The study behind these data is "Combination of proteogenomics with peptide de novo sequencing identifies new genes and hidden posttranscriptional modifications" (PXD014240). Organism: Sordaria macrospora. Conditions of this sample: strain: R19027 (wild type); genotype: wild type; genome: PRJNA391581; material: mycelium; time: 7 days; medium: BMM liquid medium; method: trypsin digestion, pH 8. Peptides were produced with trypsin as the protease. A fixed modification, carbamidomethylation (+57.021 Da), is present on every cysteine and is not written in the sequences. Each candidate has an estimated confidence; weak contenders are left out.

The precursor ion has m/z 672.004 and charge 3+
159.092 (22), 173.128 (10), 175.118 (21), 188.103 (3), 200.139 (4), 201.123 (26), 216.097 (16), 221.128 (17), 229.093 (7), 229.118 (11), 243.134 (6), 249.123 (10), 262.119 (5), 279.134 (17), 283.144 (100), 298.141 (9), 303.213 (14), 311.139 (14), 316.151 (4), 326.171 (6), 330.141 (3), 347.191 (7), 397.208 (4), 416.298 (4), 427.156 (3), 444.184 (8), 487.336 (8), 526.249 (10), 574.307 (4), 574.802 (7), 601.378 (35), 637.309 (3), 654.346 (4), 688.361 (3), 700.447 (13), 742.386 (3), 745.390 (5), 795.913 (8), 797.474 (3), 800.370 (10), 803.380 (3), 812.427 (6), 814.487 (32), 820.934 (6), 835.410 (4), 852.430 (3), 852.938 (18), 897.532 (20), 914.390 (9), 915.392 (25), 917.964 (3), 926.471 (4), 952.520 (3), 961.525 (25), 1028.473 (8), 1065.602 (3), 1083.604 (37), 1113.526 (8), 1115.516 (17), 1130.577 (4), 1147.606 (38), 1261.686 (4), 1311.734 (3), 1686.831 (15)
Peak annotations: 175.118 y1+; 303.213 y2+; 416.298 y3+; 487.336 y4+; 601.378 y5+; 700.447 y6+; 814.487 y7+; 961.525 y8+; 1147.606 y9+; 574.307 y9++; 852.430 y14++; 311.139 b2+; 200.139 y3-NH3++; 897.532 y8-CH4SO+; 1083.604 y9-CH4SO+; 1130.577 y9-NH3+; 1686.831 y14-NH3+; 283.144 a2+; 188.103 internal NT-CO; 216.097 internal NT; 229.093 internal NN; 262.119 internal FN; 330.141 internal NTN; 444.184 internal NTNN; 159.092 imm. W
Sequence: YFNTNNIWM[Oxidation]NVNAIKR (almost certain)
Elemental formula: C90H136N26O25S; Calculated mass: 2012.9891 Da; Bond coverage: 10 of 15; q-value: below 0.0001; Organism: Sordaria macrospora; Neutral mass: 2012.990 Da; Order not shown by the fragments: Y1-F2, N3-I7